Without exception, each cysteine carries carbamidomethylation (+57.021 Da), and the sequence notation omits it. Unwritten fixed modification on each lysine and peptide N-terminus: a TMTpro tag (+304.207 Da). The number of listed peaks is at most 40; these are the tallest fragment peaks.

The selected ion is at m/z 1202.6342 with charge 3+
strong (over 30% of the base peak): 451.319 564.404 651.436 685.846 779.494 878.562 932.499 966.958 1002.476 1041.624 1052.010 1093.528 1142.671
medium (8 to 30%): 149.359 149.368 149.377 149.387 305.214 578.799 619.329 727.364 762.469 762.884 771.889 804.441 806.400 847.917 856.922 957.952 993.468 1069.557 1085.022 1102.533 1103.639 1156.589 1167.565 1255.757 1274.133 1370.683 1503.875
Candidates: {"QELEQHSVDTASTSDAVTFITYVQSLK": "almost certain"}
Formula: C146[13C]14H255N35[15N]4O54; Calculated mass: 3604.8758 Da; Precursor error: +1.4 ppm; Backbone bonds with an ion: 18 of 26; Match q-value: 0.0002; Protein match: Cytoplasmic dynein 1 heavy chain 1 (DYNC1H1, Q14204); Residues: 1151-1177; Protein's organism: Homo sapiens; Observed mass: 3604.881 Da; Order not fixed by the main ion series: Q1-E4, V8-D9, T10-A11, S12-D15
Assignments: tag ion 305.214 | y1 451.319 | y2 564.404 | b7++ 578.799 | b8-H2O++ 619.329 | y3 651.436 | b9++ 685.846 | b10-H2O++ 727.364 | y4-NH3 762.469 | b11-H2O++ 762.884 | b11++ 771.889 | y4 779.494 | b4 804.441 | b12-H2O++ 806.400 | b13-H2O++ 856.922 | y5 878.562 | b5 932.499 | b15-H2O++ 957.952 | b15++ 966.958 | b16-H2O++ 993.468 | b16++ 1002.476 | y6 1041.624 | b17++ 1052.010 | b6 1069.557 | b18-H2O++ 1093.528 | b18++ 1102.533 | y7 1142.671 | b7 1156.589 | b19-NH3++ 1167.565 | y8 1255.757 | b21-H2O++ 1274.133 | b9 1370.683 | y10 1503.875

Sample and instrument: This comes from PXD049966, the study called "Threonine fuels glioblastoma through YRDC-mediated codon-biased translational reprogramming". Material from Homo sapiens was analysed. Sample conditions: strain: GSC456; material: glioblastoma stem cells; health: glioblastoma; fraction: 04. The peptides come from proteins digested with trypsin. MS2 spectra: HCD, acquired on Orbitrap Fusion Lumos.